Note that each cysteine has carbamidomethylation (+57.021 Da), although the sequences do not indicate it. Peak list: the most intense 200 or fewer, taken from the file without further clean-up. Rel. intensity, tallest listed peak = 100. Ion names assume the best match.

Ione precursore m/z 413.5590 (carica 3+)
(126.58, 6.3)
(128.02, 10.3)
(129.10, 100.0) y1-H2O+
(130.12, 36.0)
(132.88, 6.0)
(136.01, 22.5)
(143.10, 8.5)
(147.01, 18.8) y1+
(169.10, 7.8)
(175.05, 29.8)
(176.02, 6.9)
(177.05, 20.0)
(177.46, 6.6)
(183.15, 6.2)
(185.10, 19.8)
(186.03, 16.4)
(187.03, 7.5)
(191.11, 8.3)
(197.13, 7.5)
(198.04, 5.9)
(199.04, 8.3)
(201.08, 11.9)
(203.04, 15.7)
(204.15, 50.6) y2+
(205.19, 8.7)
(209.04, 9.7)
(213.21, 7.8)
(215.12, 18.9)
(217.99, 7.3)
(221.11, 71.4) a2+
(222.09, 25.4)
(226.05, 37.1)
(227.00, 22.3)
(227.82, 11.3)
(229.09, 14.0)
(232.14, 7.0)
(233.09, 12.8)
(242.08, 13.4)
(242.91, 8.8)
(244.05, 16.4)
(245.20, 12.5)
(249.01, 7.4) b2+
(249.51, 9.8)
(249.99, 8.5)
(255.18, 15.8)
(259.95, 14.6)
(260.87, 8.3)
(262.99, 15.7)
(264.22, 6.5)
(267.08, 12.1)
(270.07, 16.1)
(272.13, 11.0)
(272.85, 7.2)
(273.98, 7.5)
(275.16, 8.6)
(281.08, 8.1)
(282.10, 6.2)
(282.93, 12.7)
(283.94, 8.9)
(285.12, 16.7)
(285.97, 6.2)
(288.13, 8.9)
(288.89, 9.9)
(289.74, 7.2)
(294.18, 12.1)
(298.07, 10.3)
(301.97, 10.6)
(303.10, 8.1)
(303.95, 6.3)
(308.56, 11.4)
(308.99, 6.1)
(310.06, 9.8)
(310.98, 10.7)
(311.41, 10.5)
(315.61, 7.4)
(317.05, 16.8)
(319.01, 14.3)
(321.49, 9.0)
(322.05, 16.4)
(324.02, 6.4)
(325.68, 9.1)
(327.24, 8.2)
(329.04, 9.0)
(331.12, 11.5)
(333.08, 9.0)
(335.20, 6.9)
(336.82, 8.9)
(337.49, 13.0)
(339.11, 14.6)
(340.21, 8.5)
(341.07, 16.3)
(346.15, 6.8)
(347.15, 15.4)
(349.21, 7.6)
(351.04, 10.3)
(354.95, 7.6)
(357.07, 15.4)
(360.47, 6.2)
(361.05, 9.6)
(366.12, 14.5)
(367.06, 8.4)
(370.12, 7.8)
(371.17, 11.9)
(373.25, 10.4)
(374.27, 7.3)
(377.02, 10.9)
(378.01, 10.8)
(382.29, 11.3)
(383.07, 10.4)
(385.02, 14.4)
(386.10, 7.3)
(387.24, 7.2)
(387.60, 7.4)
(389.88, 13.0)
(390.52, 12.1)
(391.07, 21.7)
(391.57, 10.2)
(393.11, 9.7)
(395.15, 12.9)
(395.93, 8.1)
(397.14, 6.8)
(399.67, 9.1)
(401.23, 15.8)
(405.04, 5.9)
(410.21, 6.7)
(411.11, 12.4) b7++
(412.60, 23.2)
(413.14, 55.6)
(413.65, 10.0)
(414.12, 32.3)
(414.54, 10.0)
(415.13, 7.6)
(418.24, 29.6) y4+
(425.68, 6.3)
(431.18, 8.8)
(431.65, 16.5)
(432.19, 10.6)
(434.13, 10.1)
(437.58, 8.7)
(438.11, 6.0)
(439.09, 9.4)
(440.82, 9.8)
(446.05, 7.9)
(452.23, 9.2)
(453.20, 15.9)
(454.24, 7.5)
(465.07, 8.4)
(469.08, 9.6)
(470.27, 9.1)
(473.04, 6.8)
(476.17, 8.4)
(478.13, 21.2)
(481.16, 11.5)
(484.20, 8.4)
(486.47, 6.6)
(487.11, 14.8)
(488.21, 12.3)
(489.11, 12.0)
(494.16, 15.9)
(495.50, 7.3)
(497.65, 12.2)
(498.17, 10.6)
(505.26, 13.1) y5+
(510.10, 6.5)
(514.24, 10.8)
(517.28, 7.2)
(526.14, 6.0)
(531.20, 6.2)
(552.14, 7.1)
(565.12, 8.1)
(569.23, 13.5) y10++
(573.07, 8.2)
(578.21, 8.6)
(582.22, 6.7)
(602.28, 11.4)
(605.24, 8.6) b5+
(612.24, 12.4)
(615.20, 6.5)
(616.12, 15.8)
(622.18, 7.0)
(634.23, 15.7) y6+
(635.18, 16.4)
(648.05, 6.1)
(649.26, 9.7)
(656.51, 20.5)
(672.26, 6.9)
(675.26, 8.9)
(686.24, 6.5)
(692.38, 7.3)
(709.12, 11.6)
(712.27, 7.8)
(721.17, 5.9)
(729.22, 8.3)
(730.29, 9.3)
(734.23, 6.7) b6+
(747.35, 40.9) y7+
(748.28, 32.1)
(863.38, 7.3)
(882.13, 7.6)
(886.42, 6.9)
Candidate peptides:
#1 TFDKLESTLGK [secure, 99%]
Mass error: -0.2 ppm
Matched intensity: 16%
Bond coverage: 8 of 10
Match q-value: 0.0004
Protein: Hemolysin-type calcium-binding region (Tery_1450, Q115T4)
Position in protein: 839-849

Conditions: Organism of origin: Trichodesmium erythraeum IMS101. The sample: strain: IMS101. Proteolysis was carried out with trypsin. What were the spectra measured on? Orbitrap Fusion. MS2 resolution: low (0.5 m/z tolerance).